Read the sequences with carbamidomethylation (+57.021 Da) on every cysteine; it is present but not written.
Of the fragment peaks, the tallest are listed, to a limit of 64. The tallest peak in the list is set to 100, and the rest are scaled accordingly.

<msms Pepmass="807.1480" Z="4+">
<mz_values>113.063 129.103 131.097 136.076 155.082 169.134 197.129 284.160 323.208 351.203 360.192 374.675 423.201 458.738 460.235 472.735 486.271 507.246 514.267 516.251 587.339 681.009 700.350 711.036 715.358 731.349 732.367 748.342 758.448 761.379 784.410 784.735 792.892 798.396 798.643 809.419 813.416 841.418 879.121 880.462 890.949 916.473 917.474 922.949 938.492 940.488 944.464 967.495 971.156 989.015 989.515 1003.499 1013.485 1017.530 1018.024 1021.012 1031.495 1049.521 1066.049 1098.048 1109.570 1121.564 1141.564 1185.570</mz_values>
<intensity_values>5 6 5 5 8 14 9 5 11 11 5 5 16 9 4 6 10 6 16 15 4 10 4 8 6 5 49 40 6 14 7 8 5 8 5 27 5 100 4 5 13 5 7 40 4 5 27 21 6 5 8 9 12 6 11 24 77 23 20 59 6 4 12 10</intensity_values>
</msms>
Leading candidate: no peptide assigned

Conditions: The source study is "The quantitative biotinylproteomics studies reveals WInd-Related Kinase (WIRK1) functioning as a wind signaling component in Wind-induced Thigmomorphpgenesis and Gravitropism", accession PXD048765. The sample analysed here came from Arabidopsis thaliana. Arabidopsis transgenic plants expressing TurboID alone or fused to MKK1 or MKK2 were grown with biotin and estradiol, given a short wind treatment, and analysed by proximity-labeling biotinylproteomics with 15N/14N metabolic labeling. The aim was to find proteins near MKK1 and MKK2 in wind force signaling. Conditions of this sample: material: aerial parts; treatment: wind 4 m/s for 5 min; genotype: MKK2-TurboID transgenic. Spectra were acquired on Orbitrap Fusion Lumos.